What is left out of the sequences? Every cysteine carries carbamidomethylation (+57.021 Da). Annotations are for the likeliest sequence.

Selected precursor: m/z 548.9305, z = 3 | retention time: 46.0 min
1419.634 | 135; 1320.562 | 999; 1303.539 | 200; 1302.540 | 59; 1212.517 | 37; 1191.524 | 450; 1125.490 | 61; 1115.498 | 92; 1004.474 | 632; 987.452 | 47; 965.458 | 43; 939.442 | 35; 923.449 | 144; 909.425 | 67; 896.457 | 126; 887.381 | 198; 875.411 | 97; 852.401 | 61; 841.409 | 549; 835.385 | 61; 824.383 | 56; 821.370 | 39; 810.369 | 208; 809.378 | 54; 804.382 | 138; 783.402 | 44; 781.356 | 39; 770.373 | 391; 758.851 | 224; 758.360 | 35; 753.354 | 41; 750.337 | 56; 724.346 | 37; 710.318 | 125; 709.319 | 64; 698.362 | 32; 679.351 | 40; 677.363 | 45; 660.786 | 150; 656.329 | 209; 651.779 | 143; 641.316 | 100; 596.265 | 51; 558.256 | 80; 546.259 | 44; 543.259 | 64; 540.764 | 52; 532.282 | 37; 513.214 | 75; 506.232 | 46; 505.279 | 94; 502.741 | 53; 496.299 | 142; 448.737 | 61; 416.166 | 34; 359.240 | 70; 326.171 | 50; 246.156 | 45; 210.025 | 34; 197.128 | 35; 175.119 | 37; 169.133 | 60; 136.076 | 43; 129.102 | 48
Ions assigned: no ion series assigned
Suggested sequence: not identified
Neutral mass: 1643.770 Da

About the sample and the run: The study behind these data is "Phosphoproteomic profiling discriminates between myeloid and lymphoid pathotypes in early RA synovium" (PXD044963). The biological source of the sample is Homo sapiens. Sample conditions: material: synovial tissue biopsy; clinical group: rheumatoid arthritis, lymphoid pathotype; treatment: none (treatment-naive); extract: total proteome. Peptides were produced with trypsin as the protease. The spectra were recorded on Q Exactive.